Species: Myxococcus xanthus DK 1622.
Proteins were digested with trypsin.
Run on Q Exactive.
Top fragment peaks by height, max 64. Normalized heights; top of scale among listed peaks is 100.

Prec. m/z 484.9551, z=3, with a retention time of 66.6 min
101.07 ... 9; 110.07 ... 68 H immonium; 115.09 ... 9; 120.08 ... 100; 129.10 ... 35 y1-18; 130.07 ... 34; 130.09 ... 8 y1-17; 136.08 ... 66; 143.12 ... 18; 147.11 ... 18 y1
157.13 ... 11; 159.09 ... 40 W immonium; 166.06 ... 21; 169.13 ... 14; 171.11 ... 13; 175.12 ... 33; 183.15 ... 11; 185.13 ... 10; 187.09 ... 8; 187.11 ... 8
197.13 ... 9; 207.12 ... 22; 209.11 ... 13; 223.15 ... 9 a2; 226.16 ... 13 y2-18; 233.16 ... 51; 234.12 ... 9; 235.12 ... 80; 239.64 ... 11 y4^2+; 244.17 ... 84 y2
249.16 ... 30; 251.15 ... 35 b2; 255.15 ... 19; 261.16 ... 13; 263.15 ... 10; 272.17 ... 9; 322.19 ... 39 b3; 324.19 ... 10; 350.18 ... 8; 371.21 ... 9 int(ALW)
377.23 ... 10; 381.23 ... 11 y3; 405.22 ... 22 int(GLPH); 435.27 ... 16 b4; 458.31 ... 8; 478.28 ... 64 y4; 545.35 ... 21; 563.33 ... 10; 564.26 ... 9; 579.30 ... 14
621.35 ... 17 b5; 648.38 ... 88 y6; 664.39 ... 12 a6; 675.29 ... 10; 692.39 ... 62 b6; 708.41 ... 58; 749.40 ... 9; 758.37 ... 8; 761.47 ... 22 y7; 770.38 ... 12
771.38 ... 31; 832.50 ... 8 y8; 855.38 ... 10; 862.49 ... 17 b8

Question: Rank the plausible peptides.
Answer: LHALWALGLPHPK
P(correct): 0.99